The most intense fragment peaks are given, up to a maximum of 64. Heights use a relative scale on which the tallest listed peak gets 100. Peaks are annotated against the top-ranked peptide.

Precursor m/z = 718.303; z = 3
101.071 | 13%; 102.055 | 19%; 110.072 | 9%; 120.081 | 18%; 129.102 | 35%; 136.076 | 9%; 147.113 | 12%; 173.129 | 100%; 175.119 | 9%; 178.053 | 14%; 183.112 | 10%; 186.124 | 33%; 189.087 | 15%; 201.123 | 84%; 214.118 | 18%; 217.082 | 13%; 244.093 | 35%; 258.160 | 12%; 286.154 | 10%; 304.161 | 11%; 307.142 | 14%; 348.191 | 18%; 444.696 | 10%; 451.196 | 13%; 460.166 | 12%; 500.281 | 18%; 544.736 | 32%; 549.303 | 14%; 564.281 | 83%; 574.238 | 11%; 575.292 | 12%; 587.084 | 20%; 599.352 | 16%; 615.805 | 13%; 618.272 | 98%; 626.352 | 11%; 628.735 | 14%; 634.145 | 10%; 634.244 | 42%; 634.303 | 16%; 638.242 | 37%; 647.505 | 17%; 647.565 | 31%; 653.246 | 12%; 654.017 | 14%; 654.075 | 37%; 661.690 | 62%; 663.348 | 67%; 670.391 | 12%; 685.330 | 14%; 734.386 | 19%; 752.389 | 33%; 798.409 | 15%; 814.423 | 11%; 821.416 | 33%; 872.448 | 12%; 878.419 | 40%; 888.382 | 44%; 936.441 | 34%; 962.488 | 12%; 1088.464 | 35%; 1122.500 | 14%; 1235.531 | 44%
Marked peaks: Q immonium (101.07) | E immonium (102.06) | y1+ (175.12) | a2+ (189.09) | b2+ (217.08) | y2-H2O+ (286.15) | y2+ (304.16) | y3+ (451.20) | b4+ (460.17) | y4-CH4SO+ (500.28) | y4+ (564.28) | y5-CH4SO+ (599.35) | y5+ (663.35) | y6-CH4SO+ (670.39) | y6+ (734.39) | y7+ (821.42) | y8-CH4SO+ (872.45) | y8+ (936.44) | y10+ (1122.50)
Candidate peptides:
1) SEQDQAENEGEDSAVLM(ox)ER | confident, 99%
Formula: C83H133N25O40S | Backbone bonds with an ion: 11 of 18 | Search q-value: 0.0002 | Protein match: Eukaryotic translation initiation factor 3 subunit C (Eif3c, Q8R1B4) | Measured neutral mass: 2151.887 Da

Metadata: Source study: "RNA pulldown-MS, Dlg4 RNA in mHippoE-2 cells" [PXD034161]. The sample is from Mus musculus. The sample: strain: mHippoE-2; material: hippocampal cell line lysate; extract: RNA pulldown, streptavidin-agarose, biotin elution. Proteolysis was carried out with trypsin. Instrument for these spectra: Q Exactive HF.